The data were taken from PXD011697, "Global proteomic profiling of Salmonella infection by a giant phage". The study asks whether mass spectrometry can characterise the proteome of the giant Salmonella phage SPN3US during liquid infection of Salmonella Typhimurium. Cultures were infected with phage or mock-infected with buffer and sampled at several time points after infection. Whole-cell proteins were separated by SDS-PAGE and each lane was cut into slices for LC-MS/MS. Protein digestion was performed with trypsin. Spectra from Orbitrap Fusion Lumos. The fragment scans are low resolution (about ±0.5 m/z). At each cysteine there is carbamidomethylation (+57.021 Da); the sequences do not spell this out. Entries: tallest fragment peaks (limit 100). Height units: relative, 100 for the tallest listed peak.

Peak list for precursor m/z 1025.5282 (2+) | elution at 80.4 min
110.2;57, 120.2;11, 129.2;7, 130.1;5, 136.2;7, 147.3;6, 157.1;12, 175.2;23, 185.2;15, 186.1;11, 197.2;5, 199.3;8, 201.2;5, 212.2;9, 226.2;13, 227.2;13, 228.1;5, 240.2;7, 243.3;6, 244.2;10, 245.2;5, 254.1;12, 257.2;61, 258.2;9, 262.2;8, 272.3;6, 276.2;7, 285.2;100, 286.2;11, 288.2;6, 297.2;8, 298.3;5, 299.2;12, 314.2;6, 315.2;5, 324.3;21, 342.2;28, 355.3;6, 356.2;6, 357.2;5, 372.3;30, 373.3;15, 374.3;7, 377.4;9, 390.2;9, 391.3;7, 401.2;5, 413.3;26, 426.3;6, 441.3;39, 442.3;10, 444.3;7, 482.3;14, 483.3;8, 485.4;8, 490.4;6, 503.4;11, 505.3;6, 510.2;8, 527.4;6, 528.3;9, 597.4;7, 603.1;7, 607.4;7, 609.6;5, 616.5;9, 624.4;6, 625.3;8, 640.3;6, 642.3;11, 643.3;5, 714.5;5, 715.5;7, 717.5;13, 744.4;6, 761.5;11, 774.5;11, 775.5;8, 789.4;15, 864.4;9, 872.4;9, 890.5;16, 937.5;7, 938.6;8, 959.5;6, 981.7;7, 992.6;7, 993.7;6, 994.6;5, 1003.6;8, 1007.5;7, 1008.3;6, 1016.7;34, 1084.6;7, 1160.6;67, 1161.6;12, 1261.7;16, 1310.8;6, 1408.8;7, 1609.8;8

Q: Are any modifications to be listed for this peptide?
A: No, none to report.

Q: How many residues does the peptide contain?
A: The peptide has 18 residues.

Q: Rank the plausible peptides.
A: {"HFGVSNFTPAQFTLLQSR": "confident"}

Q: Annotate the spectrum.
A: 175.2 y1+ | 262.2 y2+ | 390.2 y3+ | 503.4 y4+ | 616.5 y5+ | 717.5 y6+ | 864.4 y7+ | 992.6 y8+ | 1160.6 y10+ | 1261.7 y11+ | 1408.8 y12+ | 1609.8 y14+ | 285.2 b2+ | 342.2 b3+ | 441.3 b4+ | 528.3 b5+ | 642.3 b6+ | 789.4 b7+ | 890.5 b8+ | 774.5 b14++ | 938.6 b17++ | 157.1 y1-H2O+ | 244.2 y2-H2O+ | 372.3 y3-H2O+ | 485.4 y4-H2O+ | 324.3 b3-H2O+ | 510.2 b5-H2O+ | 624.4 b6-H2O+ | 625.3 b6-NH3+ | 872.4 b8-H2O+ | 257.2 a2+ | 314.2 a3+ | 413.3 a4+ | 761.5 a7+ | 959.5 a9+ | 1016.7 p-H2O++ | 120.2 imm(F) | 442.3 b4+ iso1 | 643.3 b6+ iso1 | 1161.6 y10+ iso1

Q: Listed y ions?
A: y1, y2, y3, y4, y5, y6, y7, y8, y10, y11, y12 and y14.

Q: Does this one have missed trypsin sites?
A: Count: 0.

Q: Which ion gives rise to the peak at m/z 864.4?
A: It is y7+ at m/z 864.4: the last 7 residues (FTLLQSR), charge 1+.